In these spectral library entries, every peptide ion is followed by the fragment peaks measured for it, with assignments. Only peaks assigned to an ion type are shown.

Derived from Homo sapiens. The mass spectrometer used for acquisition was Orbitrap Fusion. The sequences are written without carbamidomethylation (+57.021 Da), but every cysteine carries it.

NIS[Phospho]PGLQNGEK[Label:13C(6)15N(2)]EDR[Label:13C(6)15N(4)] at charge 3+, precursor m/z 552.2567
```
155.079, 7 [internal-PG]
185.125, 22 [y1]
200.137, 84 [a2]
211.108, 11 [b2-NH3]
228.134, 10 [b2]
297.153, 20 [b3-H3PO4]
300.152, 15 [y2]
488.722, 13 [y8-NH3++]
565.302, 19 [y4]
582.280, 28 [y10++]
621.804, 13 [y11-H2O++]
630.808, 100 [y11++]
665.319, 53 [y12-H3PO4++]
751.358, 23 [y6]
865.398, 17 [y7]
993.462, 15 [y8]
1106.540, 16 [y9]
1163.592, 13 [y10]
```
Certainty: almost certain